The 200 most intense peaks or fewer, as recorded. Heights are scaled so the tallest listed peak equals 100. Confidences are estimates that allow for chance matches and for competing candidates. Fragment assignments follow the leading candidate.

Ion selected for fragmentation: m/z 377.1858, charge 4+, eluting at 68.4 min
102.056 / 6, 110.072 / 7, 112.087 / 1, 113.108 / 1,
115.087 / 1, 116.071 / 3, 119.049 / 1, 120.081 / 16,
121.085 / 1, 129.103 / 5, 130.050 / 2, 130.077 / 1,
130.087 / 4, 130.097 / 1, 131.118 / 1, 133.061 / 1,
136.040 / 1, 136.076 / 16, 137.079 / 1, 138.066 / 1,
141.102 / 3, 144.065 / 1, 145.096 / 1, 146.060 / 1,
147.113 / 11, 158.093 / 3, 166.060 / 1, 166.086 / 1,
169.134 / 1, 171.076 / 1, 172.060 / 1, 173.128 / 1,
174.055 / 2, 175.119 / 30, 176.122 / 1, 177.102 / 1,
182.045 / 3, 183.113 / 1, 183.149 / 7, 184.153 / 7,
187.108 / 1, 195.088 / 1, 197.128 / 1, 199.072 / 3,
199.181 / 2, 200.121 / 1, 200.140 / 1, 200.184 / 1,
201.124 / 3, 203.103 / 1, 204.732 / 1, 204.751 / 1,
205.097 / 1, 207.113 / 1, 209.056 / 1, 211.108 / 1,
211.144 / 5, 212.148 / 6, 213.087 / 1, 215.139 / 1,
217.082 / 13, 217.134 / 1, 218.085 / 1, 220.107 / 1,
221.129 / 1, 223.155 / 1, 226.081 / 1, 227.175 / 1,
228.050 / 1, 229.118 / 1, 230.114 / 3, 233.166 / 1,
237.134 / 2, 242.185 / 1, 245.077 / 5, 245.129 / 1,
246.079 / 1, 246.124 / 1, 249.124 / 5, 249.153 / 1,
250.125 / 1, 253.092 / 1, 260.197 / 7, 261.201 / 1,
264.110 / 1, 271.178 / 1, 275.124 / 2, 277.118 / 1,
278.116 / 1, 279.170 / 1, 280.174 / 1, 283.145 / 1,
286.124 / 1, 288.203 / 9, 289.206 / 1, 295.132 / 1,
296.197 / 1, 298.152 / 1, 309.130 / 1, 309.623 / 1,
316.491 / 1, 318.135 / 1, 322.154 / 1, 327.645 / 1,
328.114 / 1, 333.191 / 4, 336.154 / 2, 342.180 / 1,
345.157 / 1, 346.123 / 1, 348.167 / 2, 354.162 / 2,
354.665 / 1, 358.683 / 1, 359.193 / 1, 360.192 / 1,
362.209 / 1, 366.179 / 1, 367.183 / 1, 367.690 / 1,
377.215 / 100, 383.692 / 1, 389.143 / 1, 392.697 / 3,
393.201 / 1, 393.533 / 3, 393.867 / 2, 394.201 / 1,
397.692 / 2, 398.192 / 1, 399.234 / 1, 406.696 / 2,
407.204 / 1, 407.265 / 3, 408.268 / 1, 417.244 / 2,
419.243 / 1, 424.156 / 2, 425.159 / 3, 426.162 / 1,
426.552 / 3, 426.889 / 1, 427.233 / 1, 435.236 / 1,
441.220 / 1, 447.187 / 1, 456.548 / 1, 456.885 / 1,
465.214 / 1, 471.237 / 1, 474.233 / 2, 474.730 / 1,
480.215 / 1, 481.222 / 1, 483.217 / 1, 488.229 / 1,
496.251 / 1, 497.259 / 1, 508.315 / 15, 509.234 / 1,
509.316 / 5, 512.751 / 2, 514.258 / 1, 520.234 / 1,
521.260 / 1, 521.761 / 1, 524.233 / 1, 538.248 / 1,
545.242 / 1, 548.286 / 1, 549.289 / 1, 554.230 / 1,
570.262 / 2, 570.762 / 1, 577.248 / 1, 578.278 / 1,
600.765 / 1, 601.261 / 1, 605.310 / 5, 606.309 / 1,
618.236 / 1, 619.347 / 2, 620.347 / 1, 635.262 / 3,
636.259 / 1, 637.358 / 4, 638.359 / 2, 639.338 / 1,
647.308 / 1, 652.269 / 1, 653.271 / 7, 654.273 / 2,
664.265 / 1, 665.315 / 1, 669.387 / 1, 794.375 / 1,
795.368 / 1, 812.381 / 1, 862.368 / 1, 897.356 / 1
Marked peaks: 102.056: Imm-E; 110.072: Imm-H; 112.087: Imm-R-NH3; 120.081: Imm-F; 121.085: Imm-F iso1; 136.076: Imm-Y; 137.079: Imm-Y iso1; 158.093: y1-NH3; 175.119: y1; 176.122: y1 iso1; 200.121: y3-H2O²⁺; 271.178: y2-NH3; 288.203: y2; 289.206: y2 iso1; 397.692: b6-H2O²⁺; 398.192: b6-H2O²⁺ iso1; 399.234: y3-H2O; 406.696: b6²⁺; 417.244: y3; 441.220: b3; 488.229: b7²⁺; 514.258: y4-NH3; 545.242: b8²⁺; 578.278: b4; 600.765: b9-H2O²⁺; 601.261: b9-NH3²⁺; 647.308: b5-H2O; 665.315: b5; 794.375: b6-H2O; 812.381: b6
ID: IW[+3.9949]HHSFYNELR
Certainty: moderate
Not ruled out: n/a

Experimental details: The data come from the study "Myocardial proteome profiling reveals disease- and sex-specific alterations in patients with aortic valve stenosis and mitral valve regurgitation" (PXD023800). Species of origin: Homo sapiens. The protein sample was treated with trypsin for digestion. The data were collected using HCD fragmentation.